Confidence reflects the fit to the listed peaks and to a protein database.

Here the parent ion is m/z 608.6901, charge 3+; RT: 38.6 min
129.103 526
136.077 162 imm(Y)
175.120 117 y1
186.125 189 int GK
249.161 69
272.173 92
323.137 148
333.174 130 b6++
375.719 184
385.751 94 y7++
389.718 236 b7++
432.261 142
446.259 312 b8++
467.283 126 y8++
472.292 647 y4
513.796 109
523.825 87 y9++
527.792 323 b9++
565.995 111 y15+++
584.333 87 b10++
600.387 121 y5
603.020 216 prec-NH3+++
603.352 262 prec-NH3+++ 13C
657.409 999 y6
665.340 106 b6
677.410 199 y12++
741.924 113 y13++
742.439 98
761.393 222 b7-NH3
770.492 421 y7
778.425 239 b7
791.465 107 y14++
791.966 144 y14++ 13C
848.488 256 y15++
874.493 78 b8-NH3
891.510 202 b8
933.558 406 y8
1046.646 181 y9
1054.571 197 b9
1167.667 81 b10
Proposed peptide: KNVEHGIIYIGKPSLR
How sure: near certain
Modifications: none | Formula: C83H138N24O22 | Precursor error: +3.7 ppm | Share of listed intensity explained: 84% | Backbone bonds with an ion: 12 of 15 | Taxon: Homo sapiens

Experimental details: Sample organism: Homo sapiens. Fragmentation | HCD.